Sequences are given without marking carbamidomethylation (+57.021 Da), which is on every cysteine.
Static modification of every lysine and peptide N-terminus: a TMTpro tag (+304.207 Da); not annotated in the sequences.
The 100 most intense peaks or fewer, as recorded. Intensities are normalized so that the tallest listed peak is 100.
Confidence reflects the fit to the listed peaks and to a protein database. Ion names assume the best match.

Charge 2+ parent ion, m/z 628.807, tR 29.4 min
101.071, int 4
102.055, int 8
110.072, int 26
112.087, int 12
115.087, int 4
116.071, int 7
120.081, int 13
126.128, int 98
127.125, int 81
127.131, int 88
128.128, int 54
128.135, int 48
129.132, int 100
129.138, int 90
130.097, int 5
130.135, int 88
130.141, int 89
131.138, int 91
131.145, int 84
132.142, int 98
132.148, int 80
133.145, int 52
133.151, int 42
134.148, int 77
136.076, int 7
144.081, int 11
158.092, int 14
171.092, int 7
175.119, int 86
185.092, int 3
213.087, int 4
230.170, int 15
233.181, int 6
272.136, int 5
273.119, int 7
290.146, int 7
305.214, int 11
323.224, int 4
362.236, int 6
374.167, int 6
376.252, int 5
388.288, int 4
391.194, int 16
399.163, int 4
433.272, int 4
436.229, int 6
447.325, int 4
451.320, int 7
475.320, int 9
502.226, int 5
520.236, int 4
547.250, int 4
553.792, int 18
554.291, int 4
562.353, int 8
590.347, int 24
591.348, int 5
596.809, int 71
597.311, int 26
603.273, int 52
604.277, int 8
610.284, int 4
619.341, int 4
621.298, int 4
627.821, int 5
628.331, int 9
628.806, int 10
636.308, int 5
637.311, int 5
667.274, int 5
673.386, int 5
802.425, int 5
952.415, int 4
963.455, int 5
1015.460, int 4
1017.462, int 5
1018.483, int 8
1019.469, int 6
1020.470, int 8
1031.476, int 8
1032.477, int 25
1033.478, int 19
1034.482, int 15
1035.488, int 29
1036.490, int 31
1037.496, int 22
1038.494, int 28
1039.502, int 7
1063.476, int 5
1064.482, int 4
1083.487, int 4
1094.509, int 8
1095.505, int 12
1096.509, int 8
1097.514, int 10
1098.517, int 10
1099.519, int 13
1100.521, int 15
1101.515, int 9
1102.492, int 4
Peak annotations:
129.132: reporter ion
126.128: reporter ion
132.142: reporter ion
131.138: reporter ion
129.138: reporter ion
130.141: reporter ion
130.135: reporter ion
127.131: reporter ion
175.119: y1
131.145: reporter ion
127.125: reporter ion
132.148: reporter ion
134.148: reporter ion
596.809: parent-CH4SO^2
128.128: reporter ion
603.273: y5-CH4SO
133.145: reporter ion
128.135: reporter ion
133.151: reporter ion
597.311: parent-CH4SO^2 iso1
590.347: b3
391.194: y3
158.092: y1-NH3
112.087: immonium R-NH3
305.214: tag ion
628.806: parent^2
475.320: b2
562.353: a3
102.055: immonium E
604.277: y5-CH4SO iso1
290.146: y2
273.119: y2-NH3
374.167: y3-NH3
362.236: b1
673.386: b4-CH4SO
272.136: y2-H2O
802.425: b5-CH4SO
502.226: y4-H2O
667.274: y5
591.348: b3 iso1
520.236: y4
447.325: a2
Call: GLDM(ox)ETDR, 99%
Modifications: oxidation on M4
Matched intensity: 76%
Measured neutral mass: 1255.599 Da
Order not fixed by the main ion series: none

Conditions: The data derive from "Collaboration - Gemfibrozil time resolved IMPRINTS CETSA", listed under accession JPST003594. Organism of origin: Homo sapiens. Experimental condition: strain: PC3; fraction: 18. Digestion: trypsin. Recorded with HCD fragmentation (instrument: Q Exactive).